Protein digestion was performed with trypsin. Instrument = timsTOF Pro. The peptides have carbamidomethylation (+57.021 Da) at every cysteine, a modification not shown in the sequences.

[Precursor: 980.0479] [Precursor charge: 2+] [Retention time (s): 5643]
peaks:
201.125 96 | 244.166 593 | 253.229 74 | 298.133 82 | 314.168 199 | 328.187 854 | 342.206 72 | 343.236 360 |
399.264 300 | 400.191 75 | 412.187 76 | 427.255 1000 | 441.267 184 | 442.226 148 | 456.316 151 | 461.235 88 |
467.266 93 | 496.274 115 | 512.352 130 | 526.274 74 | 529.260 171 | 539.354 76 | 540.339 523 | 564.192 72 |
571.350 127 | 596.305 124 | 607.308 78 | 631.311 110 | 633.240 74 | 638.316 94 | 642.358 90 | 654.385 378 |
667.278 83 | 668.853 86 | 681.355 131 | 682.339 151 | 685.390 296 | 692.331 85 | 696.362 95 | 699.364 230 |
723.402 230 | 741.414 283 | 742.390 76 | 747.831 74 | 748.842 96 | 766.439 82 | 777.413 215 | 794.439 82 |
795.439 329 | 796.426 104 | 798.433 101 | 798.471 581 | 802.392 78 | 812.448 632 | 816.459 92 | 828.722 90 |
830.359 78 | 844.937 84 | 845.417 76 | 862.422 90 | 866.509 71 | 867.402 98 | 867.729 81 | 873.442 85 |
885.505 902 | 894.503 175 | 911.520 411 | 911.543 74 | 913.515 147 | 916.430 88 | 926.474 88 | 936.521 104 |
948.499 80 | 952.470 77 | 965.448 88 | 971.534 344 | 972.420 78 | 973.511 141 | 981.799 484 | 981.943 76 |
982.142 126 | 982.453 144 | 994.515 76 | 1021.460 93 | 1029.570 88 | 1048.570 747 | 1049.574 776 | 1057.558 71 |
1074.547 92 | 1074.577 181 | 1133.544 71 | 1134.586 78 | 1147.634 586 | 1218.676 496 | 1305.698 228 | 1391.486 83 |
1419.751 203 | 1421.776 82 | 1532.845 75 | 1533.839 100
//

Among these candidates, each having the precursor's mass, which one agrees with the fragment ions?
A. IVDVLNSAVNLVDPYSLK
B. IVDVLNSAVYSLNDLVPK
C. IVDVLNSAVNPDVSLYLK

Choose B, IVDVLNSAVYSLNDLVPK. The counts of b and y ions that match are 14 for A, 22 for B and 14 for C.

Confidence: 99%
Peak identities:
244.166 y_2 +PK
343.236 y_3 +V
456.316 y_4 +L
571.350 y_5 +D
685.390 y_6 +N
798.471 y_7 +L
885.505 y_8 +S
1048.570 y_9 +Y
1147.634 y_10 +V
1218.676 y_11 +A
1305.698 y_12 +S
1419.751 y_13 +N
1532.845 y_14 +L
816.459 y_15(2+) +V
328.187 b_3 +IVD
427.255 b_4 +V
540.339 b_5 +L
654.385 b_6 +N
741.414 b_7 +S
812.448 b_8 +A
911.520 b_9 +V
1074.577 b_10 +Y
723.402 b_7-H2O
794.439 b_8-H2O
894.503 b_9-NH3
1057.558 b_10-NH3
399.264 a_4
971.534 precursor-NH3(2+)
201.125 int(SL)
442.226 int(DVLN)
1049.574 y_9 isotope
1533.839 y_14 isotope